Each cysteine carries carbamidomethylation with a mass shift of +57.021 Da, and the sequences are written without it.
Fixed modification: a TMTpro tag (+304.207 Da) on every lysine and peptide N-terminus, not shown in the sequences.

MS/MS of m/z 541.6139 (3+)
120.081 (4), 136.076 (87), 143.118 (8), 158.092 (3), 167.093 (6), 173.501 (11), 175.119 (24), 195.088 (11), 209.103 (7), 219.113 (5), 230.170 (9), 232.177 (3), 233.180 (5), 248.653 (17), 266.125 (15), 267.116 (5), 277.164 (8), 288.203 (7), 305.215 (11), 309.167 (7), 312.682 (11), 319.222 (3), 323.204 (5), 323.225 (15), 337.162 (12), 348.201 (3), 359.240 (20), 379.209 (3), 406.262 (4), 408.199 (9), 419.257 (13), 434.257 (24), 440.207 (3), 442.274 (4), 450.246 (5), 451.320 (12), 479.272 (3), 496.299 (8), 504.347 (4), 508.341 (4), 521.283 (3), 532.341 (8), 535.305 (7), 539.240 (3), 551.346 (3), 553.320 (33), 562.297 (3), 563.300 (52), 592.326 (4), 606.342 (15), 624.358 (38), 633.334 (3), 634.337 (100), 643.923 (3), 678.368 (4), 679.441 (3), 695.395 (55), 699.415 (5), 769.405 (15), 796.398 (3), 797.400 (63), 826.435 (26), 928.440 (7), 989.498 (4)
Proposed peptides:
* EEAYMAAGHALR, high, 99%
Intensity explained: 80%
Bonds covered: 11 of 11
Taxon: Rattus norvegicus
Precursor neutral mass: 1621.820 Da
Residues whose order the peaks leave open: none
Fragment ions: {"y1": 175.119, "y2": 288.203, "y3": 359.240, "y4": 496.299, "y4^2": 248.653, "y5": 553.320, "y5^2": 277.164, "y6": 624.358, "y6^2": 312.682, "y7": 695.395, "y7^2": 348.201, "y8": 826.435, "y9": 989.498, "b1": 434.257, "b2": 563.300, "b3": 634.337, "b4": 797.400, "b5": 928.440, "y1-17": 158.092, "y4-17": 479.272, "y7-17": 678.368, "a1": 406.262, "a2": 535.305, "a3": 606.342, "a4": 769.405, "internal-GH-28": 167.093, "internal-GH": 195.088, "internal-HA": 209.103, "internal-AGH": 266.125, "internal-AAGH": 337.162, "internal-GHAL": 379.209, "immonium Y": 136.076, "tag ion": 305.215}

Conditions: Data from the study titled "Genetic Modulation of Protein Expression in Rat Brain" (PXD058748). Sample source (organism): Rattus norvegicus. Sample details: material: whole brain. Cleavage enzyme: trypsin. How were the spectra acquired? On Orbitrap Fusion, using HCD.